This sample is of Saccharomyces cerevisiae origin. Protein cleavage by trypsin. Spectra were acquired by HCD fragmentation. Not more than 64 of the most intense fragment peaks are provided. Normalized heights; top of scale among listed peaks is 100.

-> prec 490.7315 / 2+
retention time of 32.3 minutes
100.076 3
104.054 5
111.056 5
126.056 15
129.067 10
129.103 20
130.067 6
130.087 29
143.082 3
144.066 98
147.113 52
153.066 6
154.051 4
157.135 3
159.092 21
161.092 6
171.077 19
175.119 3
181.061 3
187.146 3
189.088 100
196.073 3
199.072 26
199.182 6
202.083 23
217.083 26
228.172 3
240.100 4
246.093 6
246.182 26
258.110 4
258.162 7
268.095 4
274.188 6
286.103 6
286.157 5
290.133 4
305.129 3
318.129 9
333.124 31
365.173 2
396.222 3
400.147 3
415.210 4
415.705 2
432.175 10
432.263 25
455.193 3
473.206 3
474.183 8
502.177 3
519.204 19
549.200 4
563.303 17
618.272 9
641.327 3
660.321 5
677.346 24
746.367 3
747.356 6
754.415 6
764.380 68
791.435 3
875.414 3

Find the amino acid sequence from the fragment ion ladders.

Taking the precursor at m/z 490.7315 with its charge of 2+, we get a neutral mass of 979.448 Da.

y ladder, read from the C-terminal end, beginning with water plus a proton (19.018):
y1 147.113: +128.095 = K
y2 246.182: +99.069 = V
y3 432.263: +186.081 = W
y4 563.303: +131.040 = M
y5 677.346: +114.043 = N
y6 764.380: +87.034 = S
What is left from the last y ion to MH+: 216.08 = a gap that fits C + L/I, or D + T, or E + S (order open)

The b ladder begins at 1.007 (a proton) and is read from the N-terminus:
b2 217.083: +216.076 = a gap that fits C + L/I, or D + T, or E + S (order open)
b ion 549.200: +332.117 = an open gap
(MH+ - H2O) less the final b ion: 413.25 = an open gap

Reading, N- to C-terminus: [216.076 Da]SNMWVK (unresolved stretches are given as masses).

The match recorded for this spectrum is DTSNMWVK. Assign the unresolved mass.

216.076: DT, 216.075 by calculation
The peptide's calculated mass is 979.443 Da.

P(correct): 0.99
Assignments: a2 189.088, y6 764.380, y1 147.113, internal-SNM 333.124, y1-NH3 130.087, b2-H2O 199.072, y2 246.182, b2 217.083, y3 432.263, y5 677.346, internal-SN 202.083, Imm-W 159.092, y1-H2O 129.103, internal-SNMW 519.204, y4 563.303, internal-NMW 432.175, internal-MW 318.129, internal-WV-CO 258.162, b3-H2O 286.103, y6-NH3 747.356, internal-NM 246.093, y5-NH3 660.321, Imm-M 104.054, internal-WV 286.157, b5 549.200, internal-MW-CO 290.133, b4-H2O 400.147, y6-H2O 746.367, y2-H2O 228.172